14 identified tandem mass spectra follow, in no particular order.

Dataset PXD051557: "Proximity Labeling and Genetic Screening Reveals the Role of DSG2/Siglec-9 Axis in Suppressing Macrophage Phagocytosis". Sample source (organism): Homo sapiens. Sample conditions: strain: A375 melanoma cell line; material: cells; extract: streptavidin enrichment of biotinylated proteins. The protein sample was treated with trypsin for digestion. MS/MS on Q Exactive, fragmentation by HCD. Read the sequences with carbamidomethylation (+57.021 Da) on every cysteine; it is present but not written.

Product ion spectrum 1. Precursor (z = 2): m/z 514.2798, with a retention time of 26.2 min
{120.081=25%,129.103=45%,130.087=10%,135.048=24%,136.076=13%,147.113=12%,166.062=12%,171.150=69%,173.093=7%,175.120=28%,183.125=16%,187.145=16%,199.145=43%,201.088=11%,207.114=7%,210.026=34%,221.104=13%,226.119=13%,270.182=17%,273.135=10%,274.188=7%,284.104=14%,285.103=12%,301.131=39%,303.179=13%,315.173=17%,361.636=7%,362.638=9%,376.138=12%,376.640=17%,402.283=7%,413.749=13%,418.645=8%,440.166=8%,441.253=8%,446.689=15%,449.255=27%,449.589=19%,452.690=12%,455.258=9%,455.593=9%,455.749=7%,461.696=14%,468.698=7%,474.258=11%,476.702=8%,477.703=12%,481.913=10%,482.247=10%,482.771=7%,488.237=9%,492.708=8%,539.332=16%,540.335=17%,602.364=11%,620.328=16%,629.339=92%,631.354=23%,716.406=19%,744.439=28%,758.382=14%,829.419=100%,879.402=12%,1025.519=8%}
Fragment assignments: 175.12 is y1; 303.18 is y2; 629.34 is y5; 315.17 is y5^2+; 758.38 is y6; 829.42 is y7; 199.15 is b2; 270.18 is b3; 171.15 is a2
Best hit: VVAEPQTQR 98%

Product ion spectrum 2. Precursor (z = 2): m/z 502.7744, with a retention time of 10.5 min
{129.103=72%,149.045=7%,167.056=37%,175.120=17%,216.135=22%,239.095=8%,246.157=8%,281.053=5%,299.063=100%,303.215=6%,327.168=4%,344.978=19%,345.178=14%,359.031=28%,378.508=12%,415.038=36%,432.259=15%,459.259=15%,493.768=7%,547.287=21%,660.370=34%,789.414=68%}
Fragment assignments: 175.12 is y1; 303.22 is y2; 432.26 is y3; 547.29 is y4; 660.37 is y5; 789.41 is y6; 459.26 is y7^2+; 216.14 is b2; 345.18 is b3; 327.17 is b3-H2O; 493.77 is precursor-H2O^2+
Best hit: SKEIDEKR 99%

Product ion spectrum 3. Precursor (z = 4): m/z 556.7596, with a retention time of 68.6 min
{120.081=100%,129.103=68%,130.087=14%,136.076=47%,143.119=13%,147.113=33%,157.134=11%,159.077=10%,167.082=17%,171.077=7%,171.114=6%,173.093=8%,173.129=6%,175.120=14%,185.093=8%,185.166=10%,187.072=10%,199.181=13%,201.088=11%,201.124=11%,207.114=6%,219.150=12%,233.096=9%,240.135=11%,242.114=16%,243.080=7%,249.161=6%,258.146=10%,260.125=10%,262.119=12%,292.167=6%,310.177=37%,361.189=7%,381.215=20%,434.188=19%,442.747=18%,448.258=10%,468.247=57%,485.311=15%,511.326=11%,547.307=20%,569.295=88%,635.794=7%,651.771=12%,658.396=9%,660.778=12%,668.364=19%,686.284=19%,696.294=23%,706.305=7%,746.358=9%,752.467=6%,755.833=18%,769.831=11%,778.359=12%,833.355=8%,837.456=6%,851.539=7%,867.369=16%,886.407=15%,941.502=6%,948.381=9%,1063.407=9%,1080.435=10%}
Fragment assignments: 147.11 is y1; 310.18 is y2; 381.22 is y3; 468.25 is y4; 569.30 is y5; 668.36 is y6; 129.10 is y1-H2O; 130.09 is y1-NH3; 292.17 is y2-H2O; 243.08 is b2-H2O; 686.28 is b6-H2O; 833.36 is b7-H2O; 948.38 is b8-H2O; 1063.41 is b9-H2O; 660.78 is b11-H2O^2+; 696.29 is b12-H2O^2+; 769.83 is b13-H2O^2+; 233.10 is a2; 159.08 is internal-SA; 173.09 is internal-EA-CO; 173.13 is internal-VT-CO; 187.07 is internal-GE; 201.09 is internal-EA; 201.12 is internal-VT; 240.14 is internal-EK-H2O; 242.11 is internal-TSA-H2O; 258.15 is internal-EK; 260.13 is internal-TSA; 120.08 is Imm-F; 136.08 is Imm-Y
Best hit: EMEKGEFDDKEAFVTSAYK 90%

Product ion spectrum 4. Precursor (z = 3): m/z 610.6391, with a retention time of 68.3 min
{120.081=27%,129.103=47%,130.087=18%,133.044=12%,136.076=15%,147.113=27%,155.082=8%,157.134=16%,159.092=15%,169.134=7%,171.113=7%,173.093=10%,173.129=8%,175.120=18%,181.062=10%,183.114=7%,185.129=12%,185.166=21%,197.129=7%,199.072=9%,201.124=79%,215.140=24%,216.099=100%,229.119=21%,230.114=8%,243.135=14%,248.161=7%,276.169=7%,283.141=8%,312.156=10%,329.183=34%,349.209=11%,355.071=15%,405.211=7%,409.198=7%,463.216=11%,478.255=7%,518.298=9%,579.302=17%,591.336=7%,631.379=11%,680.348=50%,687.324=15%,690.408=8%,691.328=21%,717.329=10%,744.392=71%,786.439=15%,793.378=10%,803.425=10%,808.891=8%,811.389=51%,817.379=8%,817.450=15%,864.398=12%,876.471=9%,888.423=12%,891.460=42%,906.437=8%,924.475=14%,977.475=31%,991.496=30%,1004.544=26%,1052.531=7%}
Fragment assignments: 147.11 is y1; 248.16 is y2; 349.21 is y3; 478.26 is y4; 579.30 is y5; 680.35 is y6; 811.39 is y7; 924.48 is y8; 1052.53 is y10; 173.09 is b2; 906.44 is b10; 129.10 is y1-H2O; 130.09 is y1-NH3; 793.38 is y7-H2O; 155.08 is b2-H2O; 283.14 is b3-H2O; 888.42 is b10-H2O; 230.11 is internal-TGA; 120.08 is Imm-F
Best hit: ATQFTGATGAIMTTETTK 99%

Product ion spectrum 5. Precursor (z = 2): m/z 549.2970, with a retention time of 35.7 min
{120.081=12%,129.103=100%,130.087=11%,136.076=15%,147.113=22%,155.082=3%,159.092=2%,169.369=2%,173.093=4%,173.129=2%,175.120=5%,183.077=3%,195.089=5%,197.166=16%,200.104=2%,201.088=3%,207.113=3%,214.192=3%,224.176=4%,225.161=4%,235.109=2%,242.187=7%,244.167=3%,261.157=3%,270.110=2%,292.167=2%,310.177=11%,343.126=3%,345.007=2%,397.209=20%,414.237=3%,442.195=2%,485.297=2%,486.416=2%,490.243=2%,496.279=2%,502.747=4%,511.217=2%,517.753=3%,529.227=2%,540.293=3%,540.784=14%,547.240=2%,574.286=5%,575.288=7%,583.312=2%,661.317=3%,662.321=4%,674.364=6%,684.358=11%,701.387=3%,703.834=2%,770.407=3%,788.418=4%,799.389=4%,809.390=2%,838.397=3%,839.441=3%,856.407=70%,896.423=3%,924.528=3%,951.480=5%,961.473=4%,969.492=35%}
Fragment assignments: 147.11 is y1; 310.18 is y2; 397.21 is y3; 496.28 is y4; 583.31 is y5; 684.36 is y6; 799.39 is y7; 856.41 is y8; 969.49 is y9; 242.19 is b2; 414.24 is b4; 701.39 is b7; 788.42 is b8; 951.48 is b9; 129.10 is y1-H2O; 130.09 is y1-NH3; 292.17 is y2-H2O; 838.40 is y8-H2O; 224.18 is b2-H2O; 225.16 is b2-NH3; 770.41 is b8-H2O; 214.19 is a2; 540.29 is precursor-H2O^2+; 540.78 is precursor-NH3^2+; 136.08 is Imm-Y
Best hit: KIGDTSVSYK 99%

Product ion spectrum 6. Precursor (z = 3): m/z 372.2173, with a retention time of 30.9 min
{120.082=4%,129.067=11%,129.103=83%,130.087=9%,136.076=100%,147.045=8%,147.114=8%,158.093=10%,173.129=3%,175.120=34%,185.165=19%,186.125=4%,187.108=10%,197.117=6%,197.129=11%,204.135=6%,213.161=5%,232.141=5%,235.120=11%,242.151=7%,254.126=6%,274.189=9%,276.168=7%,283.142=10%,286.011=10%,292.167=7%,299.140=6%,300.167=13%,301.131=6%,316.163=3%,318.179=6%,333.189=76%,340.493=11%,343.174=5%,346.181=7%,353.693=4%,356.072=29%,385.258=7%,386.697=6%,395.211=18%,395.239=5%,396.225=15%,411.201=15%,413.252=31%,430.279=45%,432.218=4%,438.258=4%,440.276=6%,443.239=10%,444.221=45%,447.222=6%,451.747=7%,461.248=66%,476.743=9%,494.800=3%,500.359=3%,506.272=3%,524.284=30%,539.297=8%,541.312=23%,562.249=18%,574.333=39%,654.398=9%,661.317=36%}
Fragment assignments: 175.12 is y1; 276.17 is y2; 333.19 is y3; 461.25 is y4; 574.33 is y5; 186.13 is b2; 300.17 is b3; 413.25 is b4; 541.31 is b5; 654.40 is b6; 158.09 is y1-NH3; 316.16 is y3-NH3; 443.24 is y4-H2O; 444.22 is y4-NH3; 283.14 is b3-NH3; 395.24 is b4-H2O; 396.23 is b4-NH3; 524.28 is b5-NH3; 385.26 is a4; 242.15 is internal-LQ
Best hit: KGNLQLQGTR 99%

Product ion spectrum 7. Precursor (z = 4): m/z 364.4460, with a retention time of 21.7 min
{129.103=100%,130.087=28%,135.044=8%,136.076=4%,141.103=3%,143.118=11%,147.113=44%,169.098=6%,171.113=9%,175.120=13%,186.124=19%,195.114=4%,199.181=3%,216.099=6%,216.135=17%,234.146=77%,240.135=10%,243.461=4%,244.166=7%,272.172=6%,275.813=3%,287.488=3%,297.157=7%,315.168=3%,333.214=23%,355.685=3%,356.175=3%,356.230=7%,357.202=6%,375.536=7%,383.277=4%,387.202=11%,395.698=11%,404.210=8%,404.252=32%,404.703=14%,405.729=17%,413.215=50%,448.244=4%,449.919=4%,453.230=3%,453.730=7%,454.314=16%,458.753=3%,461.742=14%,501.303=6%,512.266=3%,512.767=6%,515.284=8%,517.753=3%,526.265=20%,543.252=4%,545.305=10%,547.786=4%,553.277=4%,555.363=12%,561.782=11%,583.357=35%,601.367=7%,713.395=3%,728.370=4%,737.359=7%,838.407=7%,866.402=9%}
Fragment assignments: 147.11 is y1; 234.15 is y2; 333.21 is y3; 404.25 is y4; 186.12 is b2; 315.17 is b3; 728.37 is b6; 243.46 is b6^3+; 413.22 is b7^2+; 275.81 is b7^3+; 461.74 is b8^2+; 526.27 is b9^2+; 561.78 is b10^2+; 129.10 is y1-H2O; 130.09 is y1-NH3; 216.14 is y2-H2O; 515.28 is y5-H2O; 169.10 is b2-NH3; 297.16 is b3-H2O; 355.69 is b6-H2O^2+; 356.18 is b6-NH3^2+; 404.21 is b7-H2O^2+; 404.70 is b7-NH3^2+; 453.23 is b8-NH3^2+; 517.75 is b9-NH3^2+; 143.12 is internal-AV-CO; 171.11 is internal-AV; 195.11 is internal-PP; 543.25 is internal-EQER
Best hit: GKEQERPPEAVSK 99%

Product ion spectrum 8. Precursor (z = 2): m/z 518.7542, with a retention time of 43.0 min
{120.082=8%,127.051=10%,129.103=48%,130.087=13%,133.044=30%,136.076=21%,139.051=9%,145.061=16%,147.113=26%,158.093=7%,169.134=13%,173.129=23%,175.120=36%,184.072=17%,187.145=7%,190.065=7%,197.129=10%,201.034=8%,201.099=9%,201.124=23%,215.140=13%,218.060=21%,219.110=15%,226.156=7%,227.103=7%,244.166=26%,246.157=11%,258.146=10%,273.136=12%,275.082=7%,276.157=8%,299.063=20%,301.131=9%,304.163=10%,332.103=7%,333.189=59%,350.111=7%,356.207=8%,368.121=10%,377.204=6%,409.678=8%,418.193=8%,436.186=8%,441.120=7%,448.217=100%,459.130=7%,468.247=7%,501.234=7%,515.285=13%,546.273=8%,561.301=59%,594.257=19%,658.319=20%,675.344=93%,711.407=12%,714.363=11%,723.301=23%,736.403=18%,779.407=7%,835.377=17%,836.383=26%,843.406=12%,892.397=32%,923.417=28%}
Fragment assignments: 147.11 is y1; 276.16 is y2; 436.19 is y3; 594.26 is y5; 723.30 is y6; 836.38 is y7; 923.42 is y8; 201.12 is b2; 129.10 is y1-H2O; 130.09 is y1-NH3; 258.15 is y2-H2O; 173.13 is a2; 133.04 is Imm-C(cam)
Best hit: ISIESACEK 99%

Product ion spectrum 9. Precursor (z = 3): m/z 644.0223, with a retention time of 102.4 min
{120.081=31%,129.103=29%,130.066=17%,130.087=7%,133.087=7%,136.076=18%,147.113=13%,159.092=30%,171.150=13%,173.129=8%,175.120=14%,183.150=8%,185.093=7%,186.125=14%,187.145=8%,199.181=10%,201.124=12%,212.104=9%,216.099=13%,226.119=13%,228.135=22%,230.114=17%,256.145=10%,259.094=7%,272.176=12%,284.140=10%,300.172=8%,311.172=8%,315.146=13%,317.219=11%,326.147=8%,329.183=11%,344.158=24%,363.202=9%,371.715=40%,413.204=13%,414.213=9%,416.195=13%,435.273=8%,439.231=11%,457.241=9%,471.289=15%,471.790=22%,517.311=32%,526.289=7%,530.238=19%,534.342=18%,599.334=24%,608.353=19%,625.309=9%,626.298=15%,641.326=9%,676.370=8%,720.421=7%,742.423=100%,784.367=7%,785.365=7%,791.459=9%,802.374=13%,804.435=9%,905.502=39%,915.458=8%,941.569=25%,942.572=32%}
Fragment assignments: 175.12 is y1; 517.31 is y5; 742.42 is y7; 371.72 is y7^2+; 435.27 is b4; 534.34 is b5; 720.42 is b6; 791.46 is b7; 905.50 is b9; 186.13 is y3-H2O^2+; 363.20 is y7-NH3^2+; 212.10 is internal-GGP; 230.11 is internal-GAT; 315.15 is internal-WAG; 414.21 is internal-VWAG; 159.09 is Imm-W
Best hit: ALLHVWAGGPWPQGATLR 90%

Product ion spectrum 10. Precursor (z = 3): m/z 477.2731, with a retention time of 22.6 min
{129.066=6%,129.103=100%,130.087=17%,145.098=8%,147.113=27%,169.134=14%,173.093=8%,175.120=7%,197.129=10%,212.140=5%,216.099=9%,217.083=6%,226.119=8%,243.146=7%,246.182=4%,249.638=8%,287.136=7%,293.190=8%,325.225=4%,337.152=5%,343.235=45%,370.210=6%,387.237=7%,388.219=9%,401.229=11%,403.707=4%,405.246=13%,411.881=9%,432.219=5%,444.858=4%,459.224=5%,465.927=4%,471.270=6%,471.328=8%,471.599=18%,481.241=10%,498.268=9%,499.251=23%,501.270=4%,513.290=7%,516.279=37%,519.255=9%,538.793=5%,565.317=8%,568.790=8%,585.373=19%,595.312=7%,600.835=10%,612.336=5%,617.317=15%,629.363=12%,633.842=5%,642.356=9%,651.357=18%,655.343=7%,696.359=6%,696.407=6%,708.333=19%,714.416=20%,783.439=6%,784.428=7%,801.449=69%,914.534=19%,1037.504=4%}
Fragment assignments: 147.11 is y1; 246.18 is y2; 343.24 is y3; 471.33 is y4; 585.37 is y5; 293.19 is y5^2+; 714.42 is y6; 801.45 is y7; 401.23 is y7^2+; 914.53 is y8; 565.32 is y10^2+; 600.84 is y11^2+; 651.36 is y12^2+; 388.22 is b4; 516.28 is b5; 629.36 is b6; 642.36 is b12^2+; 129.10 is y1-H2O; 130.09 is y1-NH3; 325.23 is y3-H2O; 696.41 is y6-H2O; 783.44 is y7-H2O; 784.43 is y7-NH3; 513.29 is y9-NH3^2+; 212.14 is b2-H2O; 370.21 is b4-H2O; 498.27 is b5-H2O; 499.25 is b5-NH3; 249.64 is b5-H2O^2+; 612.34 is b6-NH3; 633.84 is b12-NH3^2+; 471.27 is precursor-H2O^3+; 471.60 is precursor-NH3^3+; 145.10 is internal-TA-CO; 169.13 is internal-PV-CO; 173.09 is internal-TA; 197.13 is internal-PV; 216.10 is internal-SQ; 217.08 is internal-SE; 243.15 is internal-NK; 287.14 is internal-ASQ; 459.22 is internal-SENK
Best hit: KTASQLSENKPVK 99%

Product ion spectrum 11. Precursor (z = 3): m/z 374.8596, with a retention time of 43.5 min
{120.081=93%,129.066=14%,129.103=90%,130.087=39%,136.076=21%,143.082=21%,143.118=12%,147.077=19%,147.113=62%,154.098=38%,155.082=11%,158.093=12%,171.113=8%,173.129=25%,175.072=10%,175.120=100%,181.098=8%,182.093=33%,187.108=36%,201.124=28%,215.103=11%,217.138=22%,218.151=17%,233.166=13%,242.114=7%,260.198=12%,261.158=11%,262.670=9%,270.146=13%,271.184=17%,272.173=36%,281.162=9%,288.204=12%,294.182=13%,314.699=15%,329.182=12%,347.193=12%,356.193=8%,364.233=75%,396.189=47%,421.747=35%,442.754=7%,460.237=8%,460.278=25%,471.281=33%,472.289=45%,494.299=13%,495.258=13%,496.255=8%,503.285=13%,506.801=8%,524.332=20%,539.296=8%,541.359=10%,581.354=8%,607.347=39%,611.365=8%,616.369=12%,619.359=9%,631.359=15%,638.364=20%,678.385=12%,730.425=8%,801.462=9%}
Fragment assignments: 147.11 is y1; 294.18 is y2; 494.30 is y4; 631.36 is y5; 730.43 is y6; 801.46 is y7; 175.07 is b2; 129.10 is y1-H2O; 130.09 is y1-NH3; 147.08 is a2; 120.08 is Imm-F
Best hit: SSM[+15.9949]AVHSLFK 99%

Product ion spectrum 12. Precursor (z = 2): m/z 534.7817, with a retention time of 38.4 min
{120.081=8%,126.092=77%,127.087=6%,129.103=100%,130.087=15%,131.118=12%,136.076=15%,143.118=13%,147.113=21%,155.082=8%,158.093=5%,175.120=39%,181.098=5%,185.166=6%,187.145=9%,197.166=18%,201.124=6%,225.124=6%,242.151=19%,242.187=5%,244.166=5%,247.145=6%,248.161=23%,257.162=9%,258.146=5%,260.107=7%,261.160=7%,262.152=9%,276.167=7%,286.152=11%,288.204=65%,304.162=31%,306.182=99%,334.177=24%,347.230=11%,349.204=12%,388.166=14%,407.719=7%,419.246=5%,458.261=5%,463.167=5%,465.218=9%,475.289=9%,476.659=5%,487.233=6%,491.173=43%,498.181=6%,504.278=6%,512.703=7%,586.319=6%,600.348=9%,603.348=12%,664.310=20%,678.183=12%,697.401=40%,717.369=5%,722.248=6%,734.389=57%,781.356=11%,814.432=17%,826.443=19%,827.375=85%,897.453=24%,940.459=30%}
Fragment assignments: 175.12 is y1; 288.20 is y2; 504.28 is y4; 664.31 is y5; 827.38 is y6; 940.46 is y7; 242.19 is b2; 781.36 is b6; 158.09 is y1-NH3; 136.08 is Imm-Y
Best hit: KIYCTDLR 99%

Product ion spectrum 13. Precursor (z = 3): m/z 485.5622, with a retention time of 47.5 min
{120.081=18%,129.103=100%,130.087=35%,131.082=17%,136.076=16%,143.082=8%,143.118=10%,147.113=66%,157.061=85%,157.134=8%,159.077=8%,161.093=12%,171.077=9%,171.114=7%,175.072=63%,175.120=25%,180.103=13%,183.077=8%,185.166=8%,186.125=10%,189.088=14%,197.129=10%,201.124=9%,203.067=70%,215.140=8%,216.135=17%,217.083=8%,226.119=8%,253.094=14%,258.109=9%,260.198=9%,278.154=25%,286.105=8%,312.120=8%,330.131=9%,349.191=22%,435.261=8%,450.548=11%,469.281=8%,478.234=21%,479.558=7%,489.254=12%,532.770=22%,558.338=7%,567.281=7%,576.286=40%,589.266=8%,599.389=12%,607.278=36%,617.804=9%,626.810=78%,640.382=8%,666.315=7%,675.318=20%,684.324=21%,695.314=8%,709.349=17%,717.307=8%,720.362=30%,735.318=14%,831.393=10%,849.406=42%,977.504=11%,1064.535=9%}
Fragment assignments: 147.11 is y1; 278.15 is y2; 349.19 is y3; 478.23 is y4; 607.28 is y5; 720.36 is y6; 849.41 is y7; 977.50 is y8; 489.25 is y8^2+; 1064.54 is y9; 532.77 is y9^2+; 576.29 is y10^2+; 626.81 is y11^2+; 684.32 is y12^2+; 203.07 is b2; 735.32 is b7; 589.27 is b11^2+; 129.10 is y1-H2O; 130.09 is y1-NH3; 831.39 is y7-H2O; 567.28 is y10-H2O^2+; 617.80 is y11-H2O^2+; 675.32 is y12-H2O^2+; 286.11 is b3-H2O; 717.31 is b7-H2O; 175.07 is a2; 479.56 is precursor-H2O^3+; 161.09 is internal-TS-CO; 171.08 is internal-TS-H2O; 189.09 is internal-TS; 216.14 is internal-SK; 217.08 is internal-DT; 312.12 is internal-EEA-H2O; 330.13 is internal-EEA
Best hit: SDTSSKEIEEAMK 99%

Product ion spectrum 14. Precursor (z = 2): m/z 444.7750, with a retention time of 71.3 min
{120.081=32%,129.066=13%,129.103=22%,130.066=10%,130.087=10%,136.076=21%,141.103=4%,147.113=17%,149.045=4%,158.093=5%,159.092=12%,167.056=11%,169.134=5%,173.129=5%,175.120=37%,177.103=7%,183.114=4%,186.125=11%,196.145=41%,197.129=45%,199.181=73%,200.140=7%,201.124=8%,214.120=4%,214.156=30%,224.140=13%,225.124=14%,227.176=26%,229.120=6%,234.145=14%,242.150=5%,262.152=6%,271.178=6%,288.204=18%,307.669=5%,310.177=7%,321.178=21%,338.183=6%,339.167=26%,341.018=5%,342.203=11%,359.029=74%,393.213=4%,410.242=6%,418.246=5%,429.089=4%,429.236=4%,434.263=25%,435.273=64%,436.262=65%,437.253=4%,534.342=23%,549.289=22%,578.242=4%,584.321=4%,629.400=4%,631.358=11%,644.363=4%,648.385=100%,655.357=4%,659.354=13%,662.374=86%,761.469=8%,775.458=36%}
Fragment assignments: 147.11 is y1; 234.15 is y2; 321.18 is y3; 434.26 is y4; 662.37 is y6; 775.46 is y7; 227.18 is b2; 342.20 is b3; 129.10 is y1-H2O; 130.09 is y1-NH3; 644.36 is y6-H2O; 199.18 is a2; 436.26 is precursor-NH3^2+; 429.24 is internal-DIIS
Best hit: LIDIISSK 99%